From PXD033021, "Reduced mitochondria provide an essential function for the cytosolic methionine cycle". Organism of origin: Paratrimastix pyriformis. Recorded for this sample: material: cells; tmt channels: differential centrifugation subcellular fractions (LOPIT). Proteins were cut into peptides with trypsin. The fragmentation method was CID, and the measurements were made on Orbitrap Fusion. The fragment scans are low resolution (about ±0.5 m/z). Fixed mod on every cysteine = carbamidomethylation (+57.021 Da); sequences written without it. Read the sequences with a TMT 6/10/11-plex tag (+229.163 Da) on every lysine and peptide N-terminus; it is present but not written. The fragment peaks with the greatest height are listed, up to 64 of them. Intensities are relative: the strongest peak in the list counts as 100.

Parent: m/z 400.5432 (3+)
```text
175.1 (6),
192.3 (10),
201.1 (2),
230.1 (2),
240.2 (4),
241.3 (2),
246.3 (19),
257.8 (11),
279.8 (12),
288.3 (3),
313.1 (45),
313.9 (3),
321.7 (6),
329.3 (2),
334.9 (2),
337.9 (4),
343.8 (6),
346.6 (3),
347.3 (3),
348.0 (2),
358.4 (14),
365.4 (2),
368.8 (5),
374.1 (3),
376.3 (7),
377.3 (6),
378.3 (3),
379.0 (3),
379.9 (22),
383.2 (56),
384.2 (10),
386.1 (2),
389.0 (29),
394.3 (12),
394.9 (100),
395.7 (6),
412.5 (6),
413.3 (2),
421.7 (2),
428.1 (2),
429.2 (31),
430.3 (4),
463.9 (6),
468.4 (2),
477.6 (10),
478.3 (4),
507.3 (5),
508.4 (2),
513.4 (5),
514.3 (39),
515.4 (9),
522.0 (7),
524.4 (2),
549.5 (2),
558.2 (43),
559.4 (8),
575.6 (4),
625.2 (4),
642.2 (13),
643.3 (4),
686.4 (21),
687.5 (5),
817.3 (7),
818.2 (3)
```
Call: QAEQMHAR
How sure: confident
Mods: only the fixed ones
Bonds covered: 7 of 7
Protein: Rubrerythrin family protein (PAPYR_10151, A0ABQ8U6J6)
Taxon: Paratrimastix pyriformis
Fragment ions:
```text
175.1 (6) <y1>,
192.3 (10) <y3++>,
201.1 (2) <unknown>,
230.1 (2) <unknown>,
240.2 (4) <unknown>,
241.3 (2) <unknown>,
246.3 (19) <y2>,
257.8 (11) <y4++>,
279.8 (12) <b3++>,
288.3 (3) <unknown>,
313.1 (45) <unknown>,
313.9 (3) <unknown>,
321.7 (6) <y5++>,
329.3 (2) <unknown>,
334.9 (2) <unknown>,
337.9 (4) <unknown>,
343.8 (6) <b4++>,
346.6 (3) <unknown>,
347.3 (3) <unknown>,
348.0 (2) <unknown>,
358.4 (14) <b1>,
365.4 (2) <unknown>,
368.8 (5) <unknown>,
374.1 (3) <unknown>,
376.3 (7) <unknown>,
377.3 (6) <unknown>,
378.3 (3) <unknown>,
379.0 (3) <unknown>,
379.9 (22) <unknown>,
383.2 (56) <y3>,
384.2 (10) <y3 isotope>,
386.1 (2) <unknown>,
389.0 (29) <unknown>,
394.3 (12) <unknown>,
394.9 (100) <prec-H2O+++>,
395.7 (6) <unknown>,
412.5 (6) <unknown>,
413.3 (2) <unknown>,
421.7 (2) <unknown>,
428.1 (2) <unknown>,
429.2 (31) <b2>,
430.3 (4) <b2 isotope>,
463.9 (6) <unknown>,
468.4 (2) <unknown>,
477.6 (10) <b6++>,
478.3 (4) <unknown>,
507.3 (5) <unknown>,
508.4 (2) <unknown>,
513.4 (5) <b7++>,
514.3 (39) <y4>,
515.4 (9) <y4 isotope>,
522.0 (7) <unknown>,
524.4 (2) <unknown>,
549.5 (2) <unknown>,
558.2 (43) <b3>,
559.4 (8) <b3 isotope>,
575.6 (4) <unknown>,
625.2 (4) <unknown>,
642.2 (13) <y5>,
643.3 (4) <y5 isotope>,
686.4 (21) <b4>,
687.5 (5) <b4 isotope>,
817.3 (7) <b5>,
818.2 (3) <b5 isotope>
```